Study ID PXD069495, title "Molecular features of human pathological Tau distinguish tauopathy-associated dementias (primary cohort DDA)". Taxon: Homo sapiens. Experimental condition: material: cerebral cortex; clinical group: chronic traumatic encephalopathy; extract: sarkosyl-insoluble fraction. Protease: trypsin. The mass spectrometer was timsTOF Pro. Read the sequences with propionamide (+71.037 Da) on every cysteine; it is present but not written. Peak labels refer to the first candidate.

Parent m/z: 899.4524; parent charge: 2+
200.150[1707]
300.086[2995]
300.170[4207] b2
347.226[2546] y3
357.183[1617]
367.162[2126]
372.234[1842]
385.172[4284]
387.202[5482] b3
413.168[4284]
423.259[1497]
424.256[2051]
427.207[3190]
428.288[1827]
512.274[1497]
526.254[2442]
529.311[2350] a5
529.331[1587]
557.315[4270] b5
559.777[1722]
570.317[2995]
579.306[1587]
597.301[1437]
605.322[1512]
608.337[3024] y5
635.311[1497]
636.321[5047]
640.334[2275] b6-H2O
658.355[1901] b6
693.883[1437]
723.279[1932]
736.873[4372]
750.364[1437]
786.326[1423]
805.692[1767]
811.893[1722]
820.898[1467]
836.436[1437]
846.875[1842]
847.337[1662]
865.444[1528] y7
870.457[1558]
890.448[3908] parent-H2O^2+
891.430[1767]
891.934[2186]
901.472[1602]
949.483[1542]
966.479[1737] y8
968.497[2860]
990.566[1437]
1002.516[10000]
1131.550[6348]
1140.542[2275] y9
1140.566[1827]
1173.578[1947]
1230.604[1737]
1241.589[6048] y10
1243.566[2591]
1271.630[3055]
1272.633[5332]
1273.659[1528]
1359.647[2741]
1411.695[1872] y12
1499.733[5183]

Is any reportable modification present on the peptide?
Negative.

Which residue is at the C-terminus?
Lysine, i.e. K.

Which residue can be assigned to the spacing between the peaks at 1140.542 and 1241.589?
Between the peaks lies a gap of 101.047, matching threonine (T), for which the residue mass is 101.048.

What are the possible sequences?
1) WLSGLTCTEQNFISK (prob. 99%)

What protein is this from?
S-formylglutathione hydrolase (ESD, P10768), residues 50 to 64.

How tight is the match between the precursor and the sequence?
The mass error is +7.5 ppm, as the calculated m/z is 899.4456.

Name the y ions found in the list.
y3, y5, y7, y8, y9, y10 and y12.

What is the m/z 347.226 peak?
For m/z 347.226, the assignment is y3: the last 3 residues (ISK), charge 1+.